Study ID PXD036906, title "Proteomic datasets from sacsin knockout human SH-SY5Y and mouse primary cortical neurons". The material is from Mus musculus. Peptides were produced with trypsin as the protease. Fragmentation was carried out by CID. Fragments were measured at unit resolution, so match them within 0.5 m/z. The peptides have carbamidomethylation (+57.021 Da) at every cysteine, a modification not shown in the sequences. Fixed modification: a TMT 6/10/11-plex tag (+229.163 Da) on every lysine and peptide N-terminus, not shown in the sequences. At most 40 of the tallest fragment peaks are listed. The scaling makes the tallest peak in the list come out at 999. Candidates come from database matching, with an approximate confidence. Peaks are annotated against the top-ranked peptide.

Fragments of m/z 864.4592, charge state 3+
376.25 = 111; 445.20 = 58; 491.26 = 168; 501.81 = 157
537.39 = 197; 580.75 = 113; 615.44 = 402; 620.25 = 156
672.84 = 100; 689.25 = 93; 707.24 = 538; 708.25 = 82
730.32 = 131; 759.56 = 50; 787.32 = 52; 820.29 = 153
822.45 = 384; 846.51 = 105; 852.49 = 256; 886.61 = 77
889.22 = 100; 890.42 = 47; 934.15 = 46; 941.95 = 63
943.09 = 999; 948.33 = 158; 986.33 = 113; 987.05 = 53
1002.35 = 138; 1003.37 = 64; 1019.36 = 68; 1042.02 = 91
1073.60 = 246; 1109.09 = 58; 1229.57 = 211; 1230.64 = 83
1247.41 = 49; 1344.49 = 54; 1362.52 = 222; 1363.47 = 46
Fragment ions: 376.25 y1; 445.20 b6++; 491.26 y2; 501.81 b7++; 537.39 b8++; 580.75 b9++; 615.44 b10-H2O++ or y9++; 620.25 y3; 672.84 y10++ or b11-H2O++; 689.25 y4-H2O; 707.24 y4; 708.25 y4 13C; 730.32 b12++; 820.29 y5; 822.45 b14++; 886.61 b15++; 889.22 b6; 890.42 b6 13C; 934.15 b16-H2O++; 943.09 b16++; 948.33 y6; 986.33 b17++; 1002.35 b7; 1003.37 b7 13C; 1019.36 y7; 1042.02 b18-H2O++; 1073.60 y18++ or b8; 1229.57 y9; 1230.64 y9 13C; 1247.41 b10; 1362.52 b11; 1363.47 b11 13C
Best candidate: SEVACLLASSDPLAQISEDK (confidence 99%)
PTMs: only the fixed ones | Chemical formula: C105[13C]8H189N25[15N]2O39S | Theoretical neutral mass: 2590.3566 Da | Error: -0.3 ppm | Bond coverage: 14 of 19 | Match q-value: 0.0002 | From protein: Mannose-6-phosphate isomerase (Mpi, Q924M7) | Position in protein: 25-44 | Taxon: Mus musculus | Residues the ladder does not order: S1-L6